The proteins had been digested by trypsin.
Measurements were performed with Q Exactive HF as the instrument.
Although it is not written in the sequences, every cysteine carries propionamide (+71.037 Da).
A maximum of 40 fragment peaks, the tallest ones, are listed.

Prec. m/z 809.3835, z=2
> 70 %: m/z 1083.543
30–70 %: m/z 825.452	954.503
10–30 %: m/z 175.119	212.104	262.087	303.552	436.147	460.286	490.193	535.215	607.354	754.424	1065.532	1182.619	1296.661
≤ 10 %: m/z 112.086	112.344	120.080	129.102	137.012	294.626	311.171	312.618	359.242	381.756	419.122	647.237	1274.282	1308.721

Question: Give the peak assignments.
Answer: 175.12 [y1], 359.24 [y3], 460.29 [y4], 607.35 [y5], 754.42 [y6], 825.45 [y7], 954.50 [y8], 1083.54 [y9], 1182.62 [y10], 1296.66 [y11], 436.15 [b4], 535.22 [b5], 1065.53 [y9-H2O], 419.12 [b4-NH3], 647.24 [b6-NH3], 262.09 [int(M(ox)N)], 490.19 [int(M(ox)NVE)], 112.09 [Imm-R-NH3], 120.08 [Imm-F]

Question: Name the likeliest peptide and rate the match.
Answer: SSM(ox)NVEEAFFTLAR
Conf.: very high
Close rivals: none in contention

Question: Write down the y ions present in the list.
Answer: y1, y3, y4, y5, y6, y7, y8, y9, y10 and y11.

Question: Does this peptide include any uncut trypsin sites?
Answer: No missed sites.

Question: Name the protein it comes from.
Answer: Ras-related protein Rab-8B (RAB8B, Q2HJI8), residues 154 to 167.

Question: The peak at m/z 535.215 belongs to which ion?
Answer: m/z 535.215, ion b5, the first 5 residues (SSMNV), charge 1+.